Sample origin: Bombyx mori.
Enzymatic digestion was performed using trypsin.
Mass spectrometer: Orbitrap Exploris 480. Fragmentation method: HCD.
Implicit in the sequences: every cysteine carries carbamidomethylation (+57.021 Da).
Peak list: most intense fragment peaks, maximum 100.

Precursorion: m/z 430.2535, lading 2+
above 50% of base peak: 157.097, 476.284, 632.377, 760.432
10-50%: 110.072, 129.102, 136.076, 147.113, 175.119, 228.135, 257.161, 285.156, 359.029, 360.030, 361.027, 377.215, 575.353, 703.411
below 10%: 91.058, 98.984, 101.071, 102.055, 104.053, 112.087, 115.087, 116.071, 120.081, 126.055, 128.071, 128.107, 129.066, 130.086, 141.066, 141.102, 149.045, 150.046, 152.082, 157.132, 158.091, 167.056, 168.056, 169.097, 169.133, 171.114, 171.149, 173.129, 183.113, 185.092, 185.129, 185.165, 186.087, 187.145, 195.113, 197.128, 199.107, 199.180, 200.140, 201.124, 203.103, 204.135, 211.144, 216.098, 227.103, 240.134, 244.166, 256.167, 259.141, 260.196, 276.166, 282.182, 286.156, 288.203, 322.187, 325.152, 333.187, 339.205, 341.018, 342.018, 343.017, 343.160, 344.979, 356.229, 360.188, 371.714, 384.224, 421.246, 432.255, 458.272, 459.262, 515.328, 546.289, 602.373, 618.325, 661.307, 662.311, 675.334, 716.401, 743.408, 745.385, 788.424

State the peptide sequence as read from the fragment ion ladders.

Precursor (2+) at m/z 430.2535: neutral mass 858.492 Da.

Beginning at water plus a proton (19.018), read the y ions from the C-terminus:
y1 175.119: +156.101 = R
y2 276.166: +101.047 = T
y3 377.215: +101.049 = T
y4 476.284: +99.069 = V
y5 575.353: +99.069 = V
y6 632.377: +57.024 = G
y7 703.411: +71.034 = A
y8 760.432: +57.021 = G
From the final y ion to the full peptide (MH+): 99.07 = V

Stepping through the b ions from the N-terminus, beginning from a proton (1.007):
b? 157.097: +156.090 = a mass that would fit R, or G + V
b? 228.135: +71.038 = A
b? 285.156: +57.021 = G
b? 384.224: +99.068 = V

matched_peptide = VGAGVVTTR; calculated_mass = 858.492 Da.

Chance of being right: 99%
What each peak is:
175.12: y(1)+
276.17: y(2)+
377.22: y(3)+
476.28: y(4)+
575.35: y(5)+
632.38: y(6)+
703.41: y(7)+
760.43: y(8)+
157.10: b(2)+
228.14: b(3)+
285.16: b(4)+
384.22: b(5)+
158.09: y(1)-NH3+
259.14: y(2)-NH3+
360.19: y(3)-NH3+
458.27: y(4)-H2O+
459.26: y(4)-NH3+
743.41: y(8)-NH3+
371.71: y(8)-H2O++
129.10: a(2)+
200.14: a(3)+
257.16: a(4)+
356.23: a(5)+
421.25: precursor-H2O++
101.07: GA-CO internal
129.07: GA internal
173.13: VT-CO internal
183.11: VT-H2O internal
185.09: TT-H2O internal
186.09: GAG internal
201.12: VT internal
203.10: TT internal
256.17: GVV internal
112.09: imm(R-NH3)